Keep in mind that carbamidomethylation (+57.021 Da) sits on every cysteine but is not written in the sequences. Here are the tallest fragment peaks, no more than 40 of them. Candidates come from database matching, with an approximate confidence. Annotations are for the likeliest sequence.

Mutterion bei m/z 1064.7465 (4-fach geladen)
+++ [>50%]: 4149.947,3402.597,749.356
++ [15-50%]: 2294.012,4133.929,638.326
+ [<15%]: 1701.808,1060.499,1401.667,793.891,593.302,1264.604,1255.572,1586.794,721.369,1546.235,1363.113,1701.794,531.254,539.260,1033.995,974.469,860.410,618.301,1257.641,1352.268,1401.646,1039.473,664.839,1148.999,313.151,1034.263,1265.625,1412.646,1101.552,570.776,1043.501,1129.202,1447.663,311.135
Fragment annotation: 721.369 y7+, 1586.794 y15+, 793.891 y15++, 1701.794 y16+ +D, 1363.113 y24++
Peptide candidates:
1. HWPESNTEAHVENITFYQNQEDFSTVSSKEGVMVQTS - about even, 60%
2. another sequence or form - about even, 40%
Measured neutral mass: 4254.957 Da

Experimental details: Sample species: Homo sapiens. Digestion was done with trypsin. The experiment used Q Exactive as its mass spectrometer. Note that fragments of known charge are reported as if singly charged.